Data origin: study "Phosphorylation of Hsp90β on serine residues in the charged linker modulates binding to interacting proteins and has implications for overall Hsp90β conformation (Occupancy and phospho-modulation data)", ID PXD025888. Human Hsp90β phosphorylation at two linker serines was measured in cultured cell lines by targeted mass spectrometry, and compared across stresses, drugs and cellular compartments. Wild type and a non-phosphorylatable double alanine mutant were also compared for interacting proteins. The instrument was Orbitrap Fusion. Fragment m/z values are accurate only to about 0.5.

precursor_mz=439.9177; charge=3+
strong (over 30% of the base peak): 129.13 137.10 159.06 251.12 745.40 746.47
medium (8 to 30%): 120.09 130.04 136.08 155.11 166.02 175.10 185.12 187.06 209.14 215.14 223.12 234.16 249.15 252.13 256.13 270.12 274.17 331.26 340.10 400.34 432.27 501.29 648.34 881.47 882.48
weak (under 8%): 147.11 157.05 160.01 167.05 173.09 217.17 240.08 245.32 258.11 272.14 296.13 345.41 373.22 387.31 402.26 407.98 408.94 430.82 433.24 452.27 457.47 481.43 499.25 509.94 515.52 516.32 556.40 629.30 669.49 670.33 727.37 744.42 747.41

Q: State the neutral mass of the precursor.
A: That works out to 1316.731 Da: (m/z − 1.00728) × 3.

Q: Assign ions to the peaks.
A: 185.12 = y1, 501.29 = y4, 251.12 = y4++, 648.34 = y5, 745.40 = y6, 373.22 = y6++, 881.47 = y7, 509.94 = y8++, 187.06 = b2, 727.37 = y6-H2O, 432.27 = y7-H2O++, 159.06 = a2, 400.34 = y3 or b7-H2O++, 120.09 = imm. F, 746.47 = y6 iso1, 882.48 = y7 iso1

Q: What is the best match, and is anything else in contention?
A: SVIHK[+8.0142]PFTQSR[+10.0083] [confident, 99%]

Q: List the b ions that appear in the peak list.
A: b2.

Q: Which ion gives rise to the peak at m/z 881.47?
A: Assignment for m/z 881.47: y7, i.e. the last 7 residues (KPFTQSR), charge 1+.

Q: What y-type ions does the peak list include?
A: y1, y4, y5, y6, y7 and y8.

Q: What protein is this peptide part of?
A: Ubiquitin carboxyl-terminal hydrolase 25 (USP25, Q9UHP3), residues 516 to 526.